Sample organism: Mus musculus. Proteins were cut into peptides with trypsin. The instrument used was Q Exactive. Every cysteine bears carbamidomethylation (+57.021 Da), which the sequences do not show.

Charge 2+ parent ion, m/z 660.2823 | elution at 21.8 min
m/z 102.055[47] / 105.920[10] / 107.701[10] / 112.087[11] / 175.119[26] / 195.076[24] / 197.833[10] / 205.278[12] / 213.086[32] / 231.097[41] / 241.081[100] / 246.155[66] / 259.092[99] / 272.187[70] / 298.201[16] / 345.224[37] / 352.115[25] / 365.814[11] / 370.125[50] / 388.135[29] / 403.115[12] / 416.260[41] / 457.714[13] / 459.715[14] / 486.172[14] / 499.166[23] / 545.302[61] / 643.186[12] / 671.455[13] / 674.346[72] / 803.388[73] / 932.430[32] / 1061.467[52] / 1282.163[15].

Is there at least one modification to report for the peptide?
No modification to report.

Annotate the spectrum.
y1 +R (175.119); y2 +A (246.155); y3 +V (345.224); y4 +A (416.260); y5 +E (545.302); y6 +E (674.346); y7 +E (803.388); y8 +E (932.430); y9 +E (1061.467); b2 +EE (259.092); b3 +E (388.135); y8-H2O++ (457.714); b2-H2O (241.081); b3-H2O (370.125); b4-H2O (499.166); a1 (102.055); a2 (231.097); imm. R-NH3 (112.087)

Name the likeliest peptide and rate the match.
{"EEEEEEEAVAR": "99%"}